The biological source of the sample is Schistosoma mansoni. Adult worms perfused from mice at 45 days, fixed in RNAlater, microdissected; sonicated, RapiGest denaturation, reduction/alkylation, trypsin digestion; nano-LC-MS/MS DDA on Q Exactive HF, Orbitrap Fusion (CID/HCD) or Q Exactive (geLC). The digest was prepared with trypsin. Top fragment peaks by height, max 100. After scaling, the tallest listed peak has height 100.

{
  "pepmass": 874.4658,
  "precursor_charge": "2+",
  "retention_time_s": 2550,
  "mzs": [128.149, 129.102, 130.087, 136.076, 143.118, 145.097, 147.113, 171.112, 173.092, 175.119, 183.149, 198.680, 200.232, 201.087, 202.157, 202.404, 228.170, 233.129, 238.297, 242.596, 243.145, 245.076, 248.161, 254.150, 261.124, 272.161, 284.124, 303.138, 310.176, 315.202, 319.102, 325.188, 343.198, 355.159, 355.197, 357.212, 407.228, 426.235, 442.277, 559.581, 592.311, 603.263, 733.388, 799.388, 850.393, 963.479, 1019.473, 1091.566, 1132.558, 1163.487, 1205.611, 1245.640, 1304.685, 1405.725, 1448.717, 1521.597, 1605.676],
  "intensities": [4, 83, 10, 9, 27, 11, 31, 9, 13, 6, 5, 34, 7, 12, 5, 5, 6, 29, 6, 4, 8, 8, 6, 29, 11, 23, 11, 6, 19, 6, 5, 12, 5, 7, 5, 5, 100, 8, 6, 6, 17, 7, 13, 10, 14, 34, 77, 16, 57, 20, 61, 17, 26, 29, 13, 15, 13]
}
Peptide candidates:
1. GLTATVNKLEEGQPYK (confidence 99%)
Modified residues: none | Chemical formula: C77H126N20O26 | Calculated mass: 1746.9152 Da | Error: +1.0 ppm | Bond coverage: 12 of 15 | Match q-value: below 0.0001 | Observed mass: 1746.917 Da
Fragment annotation: {"407.23": "y3", "129.10": "y1-H2O", "1205.61": "y10", "963.48": "y8", "147.11": "y1", "233.13": "internal-PY-CO", "1405.73": "y12", "254.15": "b3-H2O", "143.12": "a2", "1304.69": "y11", "272.16": "b3", "310.18": "y2", "592.31": "y5", "1091.57": "y9", "850.39": "y7", "173.09": "internal-TA", "325.19": "b4-H2O", "145.10": "internal-TA-CO", "261.12": "internal-PY", "130.09": "y1-NH3", "171.11": "b2", "136.08": "imm Y", "426.24": "b5-H2O", "243.15": "internal-NK", "315.20": "a4", "343.20": "b4"}
Likely co-fragmented peptide: AEATEIIGNDEAVTGTR, charge 2, m/z 873.93; its peaks: y1 175.12, b2 201.09, y7 733.39, y10 1019.47, y11 1132.56, y12 1245.64